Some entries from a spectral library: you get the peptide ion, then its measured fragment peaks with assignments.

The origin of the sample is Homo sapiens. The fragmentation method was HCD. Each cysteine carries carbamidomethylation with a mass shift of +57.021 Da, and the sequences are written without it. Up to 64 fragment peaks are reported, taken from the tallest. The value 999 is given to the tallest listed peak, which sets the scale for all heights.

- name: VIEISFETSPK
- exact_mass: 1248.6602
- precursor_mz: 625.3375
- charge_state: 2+
m/z;I(rel);assignment
120.08;248;imm. F
129.10;111;y1-H2O
130.09;39;y1-NH3
133.04;160;
136.08;130;
141.10;33;
147.11;92;y1
159.11;34;
165.10;174;
175.12;48;
179.05;83;
185.16;999;a2
187.07;63;
197.13;113;
201.12;40;internal IS
207.11;60;internal SF-CO
213.16;389;b2
215.14;159;internal IE-CO
226.15;67;y2-H2O
229.10;56;
235.11;72;internal SF
243.13;124;internal IE
244.17;319;y2
246.13;63;
250.09;64;
274.12;113;
275.11;89;
277.12;49;internal FE
280.11;62;
288.13;49;
291.08;65;
292.13;451;
296.20;59;
304.10;33;
308.11;206;
312.15;52;
331.20;186;y3
333.16;116;
334.14;159;
342.20;203;b3
347.10;43;
351.17;95;
360.16;37;
362.20;38;
364.15;77;internal SFE
403.16;49;
432.25;200;y4
439.20;54;
442.24;73;
447.19;59;
459.22;46;
477.24;36;internal EISF
561.29;103;y5
590.26;45;
652.38;172;
708.36;122;y6
737.47;54;
765.46;46;
777.39;36;
795.39;351;y7
908.47;227;y8
1019.50;96;y9-H2O
1037.52;478;y9
1150.61;39;
END
Probability correct: 99%

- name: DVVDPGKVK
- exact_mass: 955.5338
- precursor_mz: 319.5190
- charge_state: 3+
m/z;I(rel);assignment
70.03;18;
70.07;170;imm. P
72.08;768;imm. V
84.08;51;imm. K-NH3
86.10;96;
88.04;62;a1
112.09;15;
120.06;107;
120.08;31;
123.12;16;
127.09;80;
129.10;110;y1-H2O
130.09;26;y1-NH3
136.08;132;
142.09;56;
147.11;35;y1
152.07;17;
169.10;129;
170.08;18;
171.15;25;
175.12;43;
186.12;20;internal GK
187.11;999;a2
215.10;348;b2
235.14;129;
246.18;15;y2
251.14;19;
255.67;94;
262.15;29;
263.14;30;
264.68;573;y5²⁺
283.18;56;internal PGK
313.19;12;y6-H2O²⁺
314.17;20;b3
322.19;58;y6²⁺
371.73;29;y7²⁺
374.28;16;y3
375.23;239;
382.24;82;internal PGKV
394.16;19;
400.26;23;
413.29;16;y4-H2O
431.30;98;y4
510.34;16;
528.35;445;y5
538.30;177;
643.38;67;y6
END
Probability correct: 99%